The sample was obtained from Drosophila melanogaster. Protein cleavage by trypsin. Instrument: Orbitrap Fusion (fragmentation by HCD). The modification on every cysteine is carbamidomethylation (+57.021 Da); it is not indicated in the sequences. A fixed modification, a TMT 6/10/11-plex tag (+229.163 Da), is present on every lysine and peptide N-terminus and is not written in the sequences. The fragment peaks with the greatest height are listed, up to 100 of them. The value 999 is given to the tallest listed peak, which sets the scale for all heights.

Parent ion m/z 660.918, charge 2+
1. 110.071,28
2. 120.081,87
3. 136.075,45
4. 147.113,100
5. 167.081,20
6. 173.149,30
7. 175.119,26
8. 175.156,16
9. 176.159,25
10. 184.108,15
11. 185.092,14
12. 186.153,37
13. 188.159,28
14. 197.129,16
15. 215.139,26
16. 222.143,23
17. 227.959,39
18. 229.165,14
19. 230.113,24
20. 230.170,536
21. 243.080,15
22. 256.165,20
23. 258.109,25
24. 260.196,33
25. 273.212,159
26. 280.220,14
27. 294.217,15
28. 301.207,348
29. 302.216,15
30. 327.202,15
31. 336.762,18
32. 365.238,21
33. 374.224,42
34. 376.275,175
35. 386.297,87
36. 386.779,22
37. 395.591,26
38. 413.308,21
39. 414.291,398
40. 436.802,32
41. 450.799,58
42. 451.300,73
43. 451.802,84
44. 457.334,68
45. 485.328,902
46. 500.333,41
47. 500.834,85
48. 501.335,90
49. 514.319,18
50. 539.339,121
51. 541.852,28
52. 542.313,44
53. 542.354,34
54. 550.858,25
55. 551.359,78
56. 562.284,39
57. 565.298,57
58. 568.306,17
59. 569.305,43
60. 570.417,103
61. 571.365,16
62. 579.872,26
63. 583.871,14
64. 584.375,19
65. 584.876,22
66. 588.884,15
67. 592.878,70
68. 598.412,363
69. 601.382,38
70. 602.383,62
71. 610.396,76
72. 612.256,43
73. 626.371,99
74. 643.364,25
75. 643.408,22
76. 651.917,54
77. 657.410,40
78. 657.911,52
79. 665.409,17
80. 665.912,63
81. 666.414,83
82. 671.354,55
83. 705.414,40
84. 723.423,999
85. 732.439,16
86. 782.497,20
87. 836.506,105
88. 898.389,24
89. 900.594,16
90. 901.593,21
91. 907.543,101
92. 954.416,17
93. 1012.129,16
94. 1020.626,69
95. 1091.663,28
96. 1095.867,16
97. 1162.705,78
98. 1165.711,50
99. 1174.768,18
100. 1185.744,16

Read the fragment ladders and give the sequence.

A precursor at m/z 660.918 with charge 2+ means a neutral mass of 1319.821 Da.

y series, reading in from the C-terminus, initial value water plus a proton (19.018):
y1 376.275: +357.257 = K(+229.16)
y2 539.339: +163.064 = Y
y3 626.371: +87.032 = S
y4 723.423: +97.052 = P
y5 836.506: +113.083 = L/I
y6 907.543: +71.037 = A
y7 1020.626: +113.083 = L/I
What remains between the final y ion and the whole peptide (MH+)? 300.20 = A with the terminal +229.16

Starting from a proton (1.007), the b series reads from the N-terminus:
b1 301.207: +300.200 = A with the terminal +229.16
b2 414.291: +113.084 = L/I
b3 485.328: +71.037 = A
b4 598.412: +113.084 = L/I
b6 782.497: +184.085 = maybe P + S; order not shown
Subtracting water and the last b ion from MH+: 520.32 = maybe K(+229.16) + Y; order not shown

Peptide: AIAIPSYK | calculated mass: 1319.822 Da. The ladders do not distinguish L from I.

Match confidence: firm
Peaks accounted for: {"723.42": "y4", "485.33": "b3", "230.17": "cleaved tag", "414.29": "b2", "598.41": "b4", "301.21": "b1", "376.28": "y1", "273.21": "a1", "539.34": "y2", "836.51": "y5", "570.42": "a4", "907.54": "y6", "626.37": "y3", "386.30": "a2", "1020.63": "y7", "457.33": "a3", "651.92": "precursor-H2O(2+)", "136.08": "Y immonium", "705.41": "y4-H2O", "782.50": "b6", "167.08": "internal PS-H2O", "185.09": "internal PS"}